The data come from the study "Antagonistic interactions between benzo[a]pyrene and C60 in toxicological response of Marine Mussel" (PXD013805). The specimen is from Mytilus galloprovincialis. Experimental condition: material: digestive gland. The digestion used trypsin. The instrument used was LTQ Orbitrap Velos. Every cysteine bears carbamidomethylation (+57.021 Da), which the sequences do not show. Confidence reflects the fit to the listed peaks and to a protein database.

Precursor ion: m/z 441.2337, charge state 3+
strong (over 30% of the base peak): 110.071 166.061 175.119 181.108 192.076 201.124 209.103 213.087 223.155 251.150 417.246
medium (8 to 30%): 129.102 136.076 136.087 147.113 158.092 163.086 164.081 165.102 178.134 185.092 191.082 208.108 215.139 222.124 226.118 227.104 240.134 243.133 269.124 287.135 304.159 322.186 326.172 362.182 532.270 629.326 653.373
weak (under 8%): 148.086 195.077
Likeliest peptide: AHLEKNPDLER 0.99
Modified residues: none
Molecular formula: C56H92N18O19
Bonds covered: 8 of 10
Measured neutral mass: 1320.679 Da
Order not shown by the fragments: A1-H2, K5-N6
Fragment matches: 175.119 = y_1, 304.159 = y_2, 417.246 = y_3, 532.270 = y_4, 629.326 = y_5, 209.103 = b_2, 322.186 = b_3, 226.118 = b_4 2+, 158.092 = y_1-NH3, 287.135 = y_2-NH3, 181.108 = a_2, 185.092 = int(PD-CO), 213.087 = int(PD), 215.139 = int(LE-CO), 223.155 = int(HL-CO), 243.133 = int(LE), 251.150 = int(HL), 326.172 = int(PDL), 110.071 = immonium H